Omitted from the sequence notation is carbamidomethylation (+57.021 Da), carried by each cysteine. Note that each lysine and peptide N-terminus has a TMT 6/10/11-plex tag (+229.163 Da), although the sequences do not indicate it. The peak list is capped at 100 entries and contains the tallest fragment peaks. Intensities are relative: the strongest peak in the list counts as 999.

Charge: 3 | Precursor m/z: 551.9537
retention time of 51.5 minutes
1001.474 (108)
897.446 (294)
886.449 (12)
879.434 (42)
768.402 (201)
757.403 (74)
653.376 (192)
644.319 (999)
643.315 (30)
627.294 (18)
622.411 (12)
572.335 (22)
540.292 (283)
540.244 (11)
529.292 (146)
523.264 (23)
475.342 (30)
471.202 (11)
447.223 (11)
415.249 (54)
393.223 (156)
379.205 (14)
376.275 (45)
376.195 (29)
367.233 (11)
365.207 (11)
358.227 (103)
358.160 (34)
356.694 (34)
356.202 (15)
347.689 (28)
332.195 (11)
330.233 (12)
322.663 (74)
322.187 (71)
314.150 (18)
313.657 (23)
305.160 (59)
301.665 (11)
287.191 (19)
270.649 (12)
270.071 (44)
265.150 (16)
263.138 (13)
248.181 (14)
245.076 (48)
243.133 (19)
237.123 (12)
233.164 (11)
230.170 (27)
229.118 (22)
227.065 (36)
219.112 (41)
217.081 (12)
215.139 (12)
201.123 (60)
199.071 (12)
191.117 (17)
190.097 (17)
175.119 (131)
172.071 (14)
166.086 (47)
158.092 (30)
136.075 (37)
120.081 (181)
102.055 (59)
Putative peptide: GAGNDIEDLFAFR (prob. 99%)
Chemical formula: C71[13C]4H113N18[15N]O23; Calculated mass: 1652.8361 Da; Mass error: +1.9 ppm; Share of listed intensity explained: 86%; Bond coverage: 12 of 12; Source protein: CoA protein activase (DQK91_20115, A0A6P1ZAP5); Taxon: Oceanidesulfovibrio marinus; Order not shown by the fragments: none
Peaks accounted for: 102.055: E immonium, 120.081: F immonium, 158.092: y1-NH3, 172.071: int GN, 175.119: y1, 191.117: int FA-CO, 201.123: int DI-CO, 215.139: int IE-CO, 217.081: int ED-CO, 219.112: int FA, 227.065: int ED-H2O, 229.118: int DI, 230.170: intact tag, 243.133: int IE, 245.076: int ED, 270.649: y4 2+, 287.191: b1, 305.160: y2-NH3, 322.187: y2, 330.233: a2, 332.195: int LFA, 358.160: int DIE, 358.227: b2, 376.195: y3-NH3, 393.223: y3, 415.249: b3, 447.223: int DLFA, 523.264: y4-NH3, 529.292: b4, 540.292: y4, 627.294: b5-NH3, 644.319: b5, 653.376: y5, 757.403: b6, 768.402: y6, 879.434: y7-H2O, 886.449: b7, 897.446: y7, 1001.474: b8

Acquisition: The sample is from Oceanidesulfovibrio marinus. Conditions of this sample: run type: fraction series; strain: CS1; material: cells. The sample was digested using trypsin. Measured on Q Exactive Plus (HCD).